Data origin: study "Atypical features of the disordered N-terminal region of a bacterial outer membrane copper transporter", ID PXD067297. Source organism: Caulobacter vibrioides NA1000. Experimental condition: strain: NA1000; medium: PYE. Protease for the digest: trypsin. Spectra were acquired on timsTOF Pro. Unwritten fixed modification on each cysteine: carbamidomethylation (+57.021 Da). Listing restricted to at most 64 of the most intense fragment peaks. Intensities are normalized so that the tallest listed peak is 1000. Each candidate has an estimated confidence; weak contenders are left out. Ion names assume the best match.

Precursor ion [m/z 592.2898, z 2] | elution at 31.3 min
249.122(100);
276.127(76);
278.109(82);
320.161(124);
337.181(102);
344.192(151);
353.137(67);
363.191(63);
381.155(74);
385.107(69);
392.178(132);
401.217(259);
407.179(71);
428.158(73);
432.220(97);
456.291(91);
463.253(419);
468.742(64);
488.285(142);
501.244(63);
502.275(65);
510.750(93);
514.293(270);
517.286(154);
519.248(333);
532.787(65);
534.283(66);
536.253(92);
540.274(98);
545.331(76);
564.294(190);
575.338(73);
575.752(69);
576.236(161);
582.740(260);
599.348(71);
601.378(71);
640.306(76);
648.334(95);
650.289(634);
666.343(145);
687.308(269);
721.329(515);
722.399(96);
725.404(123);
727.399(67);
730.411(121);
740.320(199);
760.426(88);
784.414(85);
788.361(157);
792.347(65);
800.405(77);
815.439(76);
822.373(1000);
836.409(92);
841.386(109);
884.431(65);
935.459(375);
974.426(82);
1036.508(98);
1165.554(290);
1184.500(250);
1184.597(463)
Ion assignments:
- 822.373: y8
- 650.289: y6
- 721.329: y7
- 463.253: b4
- 935.459: y9
- 519.248: y5
- 344.192: b3-H2O
- 249.122: b2
- 1036.508: y10
- 432.220: y4
- 534.283: b5
- 501.244: y5-H2O
Peptide: FTLTAMSGQ(deam)AR
Conf.: 95%
Chemical formula: C50H82N14O17S
Monoisotopic mass: 1182.5703 Da
Bond coverage: 7 of 10
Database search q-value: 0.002
From protein: Valine--tRNA ligase (valS, Q9A8N3)
Protein positions: 573-583
Taxon: Caulobacter vibrioides
Precursor neutral mass: 1182.565 Da
Order not fixed by the main ion series: G8-R11